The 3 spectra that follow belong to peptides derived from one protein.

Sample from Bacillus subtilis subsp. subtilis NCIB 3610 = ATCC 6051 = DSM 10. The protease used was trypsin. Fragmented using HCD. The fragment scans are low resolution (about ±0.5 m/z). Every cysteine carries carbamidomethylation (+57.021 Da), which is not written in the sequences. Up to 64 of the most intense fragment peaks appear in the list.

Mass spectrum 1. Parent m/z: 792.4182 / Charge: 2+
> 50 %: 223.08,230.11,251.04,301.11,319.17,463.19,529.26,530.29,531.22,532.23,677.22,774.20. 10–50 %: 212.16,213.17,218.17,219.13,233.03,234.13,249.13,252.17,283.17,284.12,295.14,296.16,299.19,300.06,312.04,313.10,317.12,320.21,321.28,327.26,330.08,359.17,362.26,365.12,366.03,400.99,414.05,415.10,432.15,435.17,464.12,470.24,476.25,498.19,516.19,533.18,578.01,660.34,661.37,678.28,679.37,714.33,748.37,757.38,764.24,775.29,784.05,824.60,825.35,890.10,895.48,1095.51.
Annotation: y2 234.13, y4 362.26, y5 463.19, y7 677.22, y8 748.37, y9 895.48, y11 1095.51, b2 230.11, b3 317.12, y7-NH3 660.34, a7 661.37, y7 isotope 678.28
Best candidate: TQSTASLFATITGASK
Assignment confidence: 99%

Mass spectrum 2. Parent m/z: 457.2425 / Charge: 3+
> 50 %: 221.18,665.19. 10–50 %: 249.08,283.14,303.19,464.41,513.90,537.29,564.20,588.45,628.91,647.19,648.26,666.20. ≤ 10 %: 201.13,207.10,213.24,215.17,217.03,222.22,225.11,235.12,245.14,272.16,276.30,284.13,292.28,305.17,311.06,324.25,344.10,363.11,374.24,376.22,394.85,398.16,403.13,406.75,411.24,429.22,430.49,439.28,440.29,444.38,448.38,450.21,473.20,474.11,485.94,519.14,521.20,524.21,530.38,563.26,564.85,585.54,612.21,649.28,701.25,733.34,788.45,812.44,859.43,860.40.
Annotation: y2 303.19, y3 374.24, y4 473.20, y5 588.45, y7 788.45, y7 2+ 394.85, y8 859.43, y10 2+ 530.38, b2 311.06, b5-H2O 564.20, a2 283.14, y8 isotope 860.40
Best candidate: FYAEASIDVAKR
Assignment confidence: 99%

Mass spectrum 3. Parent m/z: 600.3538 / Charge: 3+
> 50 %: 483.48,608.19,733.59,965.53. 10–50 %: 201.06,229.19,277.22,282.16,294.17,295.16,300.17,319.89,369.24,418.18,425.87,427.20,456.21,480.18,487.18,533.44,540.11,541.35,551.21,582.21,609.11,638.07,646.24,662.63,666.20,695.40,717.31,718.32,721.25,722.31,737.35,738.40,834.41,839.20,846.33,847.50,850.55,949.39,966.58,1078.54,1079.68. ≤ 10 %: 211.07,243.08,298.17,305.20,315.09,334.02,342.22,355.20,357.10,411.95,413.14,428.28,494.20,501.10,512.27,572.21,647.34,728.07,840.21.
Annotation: y2 294.17, y4 480.18, y5 551.21, y6 608.19, y7 721.25, y8 834.41, y8 2+ 418.18, y9 949.39, b2 201.06, b3 357.10, b4 456.21, b5 2+ 277.22, b6 2+ 334.02, b7 737.35, b7 2+ 369.24, b8 850.55, b8 2+ 425.87, b9 965.53, b9 2+ 483.48, b10 1078.54, b10 2+ 540.11, y6 isotope 609.11, y7 isotope 722.31, b7 isotope 738.40, b9 isotope 966.58, b10 isotope 1079.68
Best candidate: TVRVPLALDLLGAGEFK
Assignment confidence: 99%

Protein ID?
Biofilm-surface layer protein A (bslA, P71014).

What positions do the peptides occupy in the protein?
TQSTASLFATITGASK (44-59), TVRVPLALDLLGAGEFK (114-130), FYAEASIDVAKR (159-170).

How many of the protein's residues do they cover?
They cover 45 of 181 residues (25%).